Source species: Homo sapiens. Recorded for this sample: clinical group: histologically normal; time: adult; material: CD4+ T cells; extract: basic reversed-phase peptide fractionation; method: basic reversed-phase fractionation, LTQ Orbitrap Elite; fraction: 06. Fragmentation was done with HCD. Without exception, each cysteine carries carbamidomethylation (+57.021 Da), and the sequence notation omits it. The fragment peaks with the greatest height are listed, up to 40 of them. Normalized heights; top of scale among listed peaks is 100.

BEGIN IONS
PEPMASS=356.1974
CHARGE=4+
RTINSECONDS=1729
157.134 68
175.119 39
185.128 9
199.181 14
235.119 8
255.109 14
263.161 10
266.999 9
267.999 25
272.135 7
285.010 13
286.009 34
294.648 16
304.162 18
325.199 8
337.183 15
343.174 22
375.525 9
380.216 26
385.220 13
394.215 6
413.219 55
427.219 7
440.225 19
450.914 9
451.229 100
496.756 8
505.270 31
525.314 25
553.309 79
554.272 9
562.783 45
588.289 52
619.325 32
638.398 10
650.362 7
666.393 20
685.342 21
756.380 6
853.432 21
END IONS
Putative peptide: ALIDRPAPHFER [confident, 99%]
Modifications: none
Calculated mass: 1420.7575 Da
Error: +2.1 ppm
Bond coverage: 11 of 11
Measured neutral mass: 1420.760 Da
Order not fixed by the main ion series: none
Fragment ions:
m/z 451.229: y3
m/z 157.134: a2
m/z 413.219: y10(3+)
m/z 588.289: y4
m/z 562.783: y9(2+)
m/z 175.119: y1
m/z 619.325: y10(2+)
m/z 505.270: y8(2+)
m/z 343.174: y5(2+)
m/z 685.342: y5
m/z 853.432: y7
m/z 666.393: b6
m/z 440.225: int(DRPA)
m/z 304.162: y2
m/z 294.648: y4(2+)
m/z 337.183: y8(3+)
m/z 385.220: int(IDR)
m/z 638.398: a6
m/z 554.272: y9-NH3(2+)
m/z 185.128: b2
m/z 450.914: y11(3+)
m/z 375.525: y9(3+)
m/z 235.119: int(PH)
m/z 325.199: int(RPA)
m/z 496.756: y8-NH3(2+)
m/z 427.219: y7(2+)
m/z 272.135: int(DR)
m/z 756.380: y6